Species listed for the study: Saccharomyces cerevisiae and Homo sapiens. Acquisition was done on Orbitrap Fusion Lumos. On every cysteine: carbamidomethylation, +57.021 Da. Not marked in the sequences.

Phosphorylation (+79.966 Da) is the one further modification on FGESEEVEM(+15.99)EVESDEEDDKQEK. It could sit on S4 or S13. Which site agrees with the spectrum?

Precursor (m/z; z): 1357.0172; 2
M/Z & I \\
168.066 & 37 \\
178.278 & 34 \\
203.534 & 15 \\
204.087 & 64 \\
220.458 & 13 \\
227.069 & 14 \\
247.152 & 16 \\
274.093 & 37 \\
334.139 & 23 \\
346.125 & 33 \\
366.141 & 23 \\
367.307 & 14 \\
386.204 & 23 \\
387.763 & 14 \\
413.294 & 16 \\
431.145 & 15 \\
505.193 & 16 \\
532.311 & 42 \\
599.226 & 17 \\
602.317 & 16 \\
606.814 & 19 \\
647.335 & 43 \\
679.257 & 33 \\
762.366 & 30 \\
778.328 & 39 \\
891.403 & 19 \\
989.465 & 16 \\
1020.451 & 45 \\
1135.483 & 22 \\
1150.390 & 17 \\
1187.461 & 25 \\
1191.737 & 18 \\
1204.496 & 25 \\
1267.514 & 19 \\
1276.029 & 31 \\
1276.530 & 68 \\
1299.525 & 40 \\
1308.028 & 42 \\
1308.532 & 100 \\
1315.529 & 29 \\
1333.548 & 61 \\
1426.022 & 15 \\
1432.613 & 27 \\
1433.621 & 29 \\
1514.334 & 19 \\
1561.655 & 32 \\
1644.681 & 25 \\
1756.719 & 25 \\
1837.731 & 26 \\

Assigned site S13: FGESEEVEM(+15.99)EVES(+79.97)DEEDDKQEK. b6 at 679.257 and b7 at 778.328 can be matched with the modification on S13, but not with it on S4.

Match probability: 0.99
Ions assigned:
- 1308.532: p-H3PO4²⁺+i
- 1333.548: y11-H3PO4
- 1020.451: y8
- 647.335: y5
- 532.311: y4
- 1308.028: p-H3PO4²⁺
- 778.328: b7
- 346.125: int(ESE)
- 679.257: b6
- 1561.655: y13-H3PO4
- 762.366: y6
- 1433.621: y12-H3PO4+i
- 1432.613: y12-H3PO4
- 1837.731: y15-H3PO4
- 1204.496: y10-H3PO4
- 334.139: b3
- 386.204: y3-H2O
- 1135.483: y9
- 891.403: y7
- 505.193: int(EVEM(+15.99))